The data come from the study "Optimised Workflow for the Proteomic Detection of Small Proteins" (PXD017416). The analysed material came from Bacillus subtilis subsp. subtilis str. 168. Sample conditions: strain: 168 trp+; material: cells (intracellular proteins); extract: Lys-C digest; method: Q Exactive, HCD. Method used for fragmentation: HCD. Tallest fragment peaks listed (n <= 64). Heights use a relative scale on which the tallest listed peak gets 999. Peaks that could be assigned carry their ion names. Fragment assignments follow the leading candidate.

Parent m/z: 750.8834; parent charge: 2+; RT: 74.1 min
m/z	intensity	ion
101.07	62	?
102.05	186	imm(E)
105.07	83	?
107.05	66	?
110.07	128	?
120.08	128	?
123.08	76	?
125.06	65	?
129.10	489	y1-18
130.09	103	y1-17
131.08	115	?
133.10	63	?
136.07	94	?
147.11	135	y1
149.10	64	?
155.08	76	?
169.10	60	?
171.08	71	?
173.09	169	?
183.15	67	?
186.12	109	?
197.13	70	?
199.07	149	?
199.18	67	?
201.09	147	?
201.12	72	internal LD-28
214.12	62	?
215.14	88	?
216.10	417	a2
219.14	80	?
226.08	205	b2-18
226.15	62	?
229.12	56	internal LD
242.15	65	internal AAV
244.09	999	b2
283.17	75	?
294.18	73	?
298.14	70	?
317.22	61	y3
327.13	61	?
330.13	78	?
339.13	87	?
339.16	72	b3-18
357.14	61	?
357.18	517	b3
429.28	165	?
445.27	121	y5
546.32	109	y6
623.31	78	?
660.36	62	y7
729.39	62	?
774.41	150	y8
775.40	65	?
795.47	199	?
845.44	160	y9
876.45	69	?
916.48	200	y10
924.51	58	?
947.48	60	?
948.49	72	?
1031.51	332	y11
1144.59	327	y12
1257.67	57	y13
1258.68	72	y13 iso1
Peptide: NEILDAANNTGAAVK, very high, 99%
Theoretical neutral mass: 1499.7580 Da | Share of listed intensity explained: 58% | Backbone bonds with an ion: 11 of 14 | Stretches of unproven order: N1-E2, G11-A12, A13-V14